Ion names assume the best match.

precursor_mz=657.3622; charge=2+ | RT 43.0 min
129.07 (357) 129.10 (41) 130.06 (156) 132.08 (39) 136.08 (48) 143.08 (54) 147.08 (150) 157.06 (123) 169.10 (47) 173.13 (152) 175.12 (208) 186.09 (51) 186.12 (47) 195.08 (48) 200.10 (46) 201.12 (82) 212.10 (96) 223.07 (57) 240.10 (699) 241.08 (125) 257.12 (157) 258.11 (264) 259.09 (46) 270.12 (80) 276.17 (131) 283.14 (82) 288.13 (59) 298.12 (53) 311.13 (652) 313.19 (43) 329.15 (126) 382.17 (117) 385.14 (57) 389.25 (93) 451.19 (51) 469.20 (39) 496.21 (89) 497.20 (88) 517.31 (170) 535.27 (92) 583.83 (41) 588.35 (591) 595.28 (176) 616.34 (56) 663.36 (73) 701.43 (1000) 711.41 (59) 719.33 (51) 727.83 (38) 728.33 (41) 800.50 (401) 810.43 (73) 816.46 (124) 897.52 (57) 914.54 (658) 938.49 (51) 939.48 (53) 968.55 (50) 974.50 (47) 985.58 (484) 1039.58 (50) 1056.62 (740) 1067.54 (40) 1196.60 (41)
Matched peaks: y(1) = 175.12, y(2) = 276.17, y(3) = 389.25, y(4) = 517.31, y(5) = 588.35, y(6) = 701.43, y(7) = 800.50, y(8) = 914.54, y(9) = 985.58, y(10) = 1056.62, b(2) = 258.11, b(3) = 329.15, y(8)-NH3 = 897.52, y(9)-NH3 = 968.55, y(10)-NH3 = 1039.58, y(11)-H2O(2+) = 583.83, b(2)-H2O = 240.10, b(2)-NH3 = 241.08, b(3)-H2O = 311.13, b(4)-H2O = 382.17, b(5)-H2O = 496.21, b(5)-NH3 = 497.20, b(6)-H2O = 595.28, internal-AA = 143.08, internal-AN = 186.09, internal-QA = 200.10, internal-AAN = 257.12, internal-LAQ = 313.19
Hits:
  EQAANVLAQITR (0.99)
Modifications: none
Theoretical neutral mass: 1312.7099 Da
Precursor error: -0.1 ppm
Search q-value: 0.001
Peptide ends: one end was not made by the enzyme

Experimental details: The study's record names Legionella pneumophila subsp. pneumophila and Legionella pneumophila subsp. pneumophila str. Philadelphia 1. Conditions of this sample: strain: Philadelphia 1 (ATCC 33152); extract: StrepXT affinity purification, SDS-PAGE gel band. Digested with trypsin. The data come from Orbitrap Exploris 240.